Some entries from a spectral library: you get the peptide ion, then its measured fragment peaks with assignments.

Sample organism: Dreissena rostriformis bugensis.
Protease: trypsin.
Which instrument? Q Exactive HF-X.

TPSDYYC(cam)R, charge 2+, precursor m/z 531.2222
(101.071, 9)
(102.055, 12)
(110.072, 29)
(120.081, 17)
(129.066, 7)
(129.102, 75)
(130.087, 17)
(133.043, 6) = imm(C(cam))
(136.076, 32) = imm(Y)
(143.118, 8)
(147.113, 28)
(153.102, 8)
(155.081, 9)
(157.061, 5)
(157.097, 16) = internal-PS-CO
(158.092, 6) = y1-NH3
(159.076, 6)
(159.113, 25)
(171.113, 42) = a2
(173.129, 13)
(175.119, 37) = y1
(183.113, 7)
(185.092, 16) = internal-PS
(187.108, 11)
(199.108, 21) = b2
(201.124, 24)
(213.087, 8)
(216.097, 9)
(226.119, 6)
(226.155, 7)
(234.123, 6)
(240.135, 9)
(244.166, 34)
(246.181, 7)
(272.169, 7)
(287.136, 5)
(300.118, 12) = internal-PSD
(318.121, 10) = y2-NH3
(322.188, 5)
(327.131, 7) = internal-YY
(335.148, 10) = y2
(416.225, 6)
(480.698, 29) = y7++
(489.267, 8)
(498.212, 24) = y3
(499.274, 5)
(503.322, 39)
(522.259, 6)
(622.321, 5)
(637.347, 8)
(659.371, 10)
(661.275, 56) = y4
(746.397, 6)
(747.400, 8)
(768.396, 5)
(776.299, 42) = y5
(800.401, 11)
(804.409, 6)
(818.381, 30)
(833.426, 6)
(845.312, 8)
(863.335, 100) = y6
(874.465, 7)
(960.388, 13) = y7
Match confidence: almost certain, 99%

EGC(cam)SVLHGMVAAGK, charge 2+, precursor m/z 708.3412
(101.071, 16)
(110.071, 47) = imm(H)
(120.066, 14)
(120.081, 29)
(129.102, 100) = y1-H2O
(130.086, 16) = y1-NH3
(133.043, 32) = imm(C(cam))
(136.076, 40)
(147.113, 31) = y1
(169.097, 13)
(173.092, 12)
(175.120, 39)
(181.097, 30)
(186.124, 17) = y2-H2O
(204.135, 57) = y2
(212.102, 18)
(217.119, 23)
(225.123, 12)
(226.119, 22)
(240.098, 17)
(242.151, 26) = internal-VAA
(244.093, 15)
(255.112, 14)
(275.172, 25) = y3
(282.183, 13)
(301.098, 13)
(317.219, 12)
(325.117, 22)
(329.092, 14) = b3-H2O
(342.146, 16)
(346.208, 22) = y4
(359.173, 13) = internal-GMVA
(411.162, 15)
(412.166, 18)
(439.157, 25)
(440.158, 29)
(445.276, 12) = y5
(517.259, 14)
(560.280, 17)
(594.245, 16)
(595.323, 12)
(633.335, 29) = y7
(644.383, 22)
(663.258, 16)
(680.282, 14)
(690.329, 21)
(699.335, 12) = prec-H2O++
(757.320, 13)
(770.396, 41) = y8
(771.388, 14)
(802.409, 30)
(803.403, 27)
(815.400, 28)
(834.377, 14)
(883.475, 28) = y9
(916.489, 20)
(953.393, 12) = b9-H2O
(993.422, 14)
(1045.534, 20)
(1057.453, 14)
(1058.440, 13)
(1091.460, 40)
(1141.526, 14) = b11
(1173.595, 47)
Match confidence: almost certain, 99%